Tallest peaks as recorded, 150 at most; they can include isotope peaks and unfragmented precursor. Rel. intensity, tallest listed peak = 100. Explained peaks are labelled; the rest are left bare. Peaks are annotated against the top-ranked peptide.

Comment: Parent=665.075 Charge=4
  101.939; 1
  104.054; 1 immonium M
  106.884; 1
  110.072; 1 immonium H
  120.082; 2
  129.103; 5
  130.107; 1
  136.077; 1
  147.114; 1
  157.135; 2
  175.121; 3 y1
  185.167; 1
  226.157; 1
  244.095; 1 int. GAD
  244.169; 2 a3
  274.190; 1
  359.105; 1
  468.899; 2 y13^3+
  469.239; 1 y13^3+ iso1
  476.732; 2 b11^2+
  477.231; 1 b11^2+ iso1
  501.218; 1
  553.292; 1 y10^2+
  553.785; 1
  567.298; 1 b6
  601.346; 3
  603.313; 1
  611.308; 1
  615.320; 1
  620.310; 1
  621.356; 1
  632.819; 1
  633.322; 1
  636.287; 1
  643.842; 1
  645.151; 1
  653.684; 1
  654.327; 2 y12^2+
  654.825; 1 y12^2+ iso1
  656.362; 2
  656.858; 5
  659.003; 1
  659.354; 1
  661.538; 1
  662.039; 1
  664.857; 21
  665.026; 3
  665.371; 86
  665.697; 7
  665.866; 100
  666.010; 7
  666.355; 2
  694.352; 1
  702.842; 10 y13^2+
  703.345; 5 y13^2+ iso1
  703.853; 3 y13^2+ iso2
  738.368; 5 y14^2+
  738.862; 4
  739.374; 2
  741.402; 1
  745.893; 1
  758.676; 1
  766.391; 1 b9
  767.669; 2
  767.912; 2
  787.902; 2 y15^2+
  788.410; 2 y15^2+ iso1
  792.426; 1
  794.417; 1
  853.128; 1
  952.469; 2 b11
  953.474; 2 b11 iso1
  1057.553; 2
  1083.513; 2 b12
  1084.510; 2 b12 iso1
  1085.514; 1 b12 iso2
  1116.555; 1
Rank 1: TAVSHAAAGADMVAPSDMMDGRVGAIR (90%)
PTMs: none
Molecular formula: C108H181N35O37S3
Calculated monoisotopic mass: 2656.2520 Da
Explained intensity: 16%
Backbone bonds with an ion: 9 of 26
Protein match: Delta-aminolevulinic acid dehydratase (DEACI_2420, A0A8S0WGB8)
Residues: 149-175
Neutral mass: 2656.271 Da
Residues the ladder does not order: T1-A6, A7-G9, A10-D11, S16-D17, M18-I26

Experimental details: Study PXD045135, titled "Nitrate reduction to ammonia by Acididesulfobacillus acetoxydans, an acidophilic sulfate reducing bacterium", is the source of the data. Sample: Acididesulfobacillus acetoxydans. The sample: strain: DSM 29876; material: cells; medium: anoxic basal medium with glycerol and yeast extract; time: mid-exponential phase; treatment: sulfate as electron acceptor (20 mM sulfate). The protease used was trypsin. Instrument and fragmentation method: Orbitrap Exploris 480, HCD.